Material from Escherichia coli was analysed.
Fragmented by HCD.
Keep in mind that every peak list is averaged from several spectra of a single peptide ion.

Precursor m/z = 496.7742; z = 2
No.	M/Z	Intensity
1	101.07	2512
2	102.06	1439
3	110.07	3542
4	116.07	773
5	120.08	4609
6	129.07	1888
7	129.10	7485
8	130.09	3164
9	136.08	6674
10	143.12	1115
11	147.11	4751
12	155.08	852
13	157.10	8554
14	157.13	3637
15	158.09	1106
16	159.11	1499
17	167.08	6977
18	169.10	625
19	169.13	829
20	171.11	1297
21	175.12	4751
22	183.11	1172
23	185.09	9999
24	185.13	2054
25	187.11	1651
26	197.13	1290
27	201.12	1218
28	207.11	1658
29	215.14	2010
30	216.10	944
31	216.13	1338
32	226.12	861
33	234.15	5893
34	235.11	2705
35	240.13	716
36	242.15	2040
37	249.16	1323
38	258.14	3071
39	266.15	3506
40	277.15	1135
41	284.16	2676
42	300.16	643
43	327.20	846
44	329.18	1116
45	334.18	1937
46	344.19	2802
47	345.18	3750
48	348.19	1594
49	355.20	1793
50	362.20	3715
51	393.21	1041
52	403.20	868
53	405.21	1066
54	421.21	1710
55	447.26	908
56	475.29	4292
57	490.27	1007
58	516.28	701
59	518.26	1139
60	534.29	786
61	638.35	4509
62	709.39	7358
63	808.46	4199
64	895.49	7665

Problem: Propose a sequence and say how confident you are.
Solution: PSVAYLQSK [0.99]

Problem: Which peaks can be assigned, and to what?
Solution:
- imm Q, 101.07
- y1-H2O, 129.10
- y1-NH3, 130.09
- imm Y, 136.08
- internal-VA-CO, 143.12
- y1, 147.11
- a2, 157.10
- internal-SV-CO, 159.11
- b2-H2O, 167.08
- internal-SV-H2O, 169.10
- internal-VA, 171.11
- b2, 185.09
- internal-SV, 187.11
- internal-AY-CO, 207.11
- internal-QS, 216.10
- y2-H2O, 216.13
- y2, 234.15
- internal-AY, 235.11
- internal-SVA-H2O, 240.13
- internal-LQ, 242.15
- internal-YL-CO, 249.16
- internal-SVA, 258.14
- b3-H2O, 266.15
- internal-YL, 277.15
- b3, 284.16
- a4, 327.20
- internal-LQS, 329.18
- internal-VAY, 334.18
- y3-H2O, 344.19
- y3-NH3, 345.18
- internal-AYL, 348.19
- b4, 355.20
- y3, 362.20
- internal-YLQ, 405.21
- internal-SVAY, 421.21
- internal-VAYL, 447.26
- y4, 475.29
- a5, 490.27
- b5, 518.26
- y5, 638.35
- y6, 709.39
- y7, 808.46
- y8, 895.49

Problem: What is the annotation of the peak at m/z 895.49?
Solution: The ion y8 gives the peak at m/z 895.49; it corresponds to the last 8 residues (SVAYLQSK), charge 1+.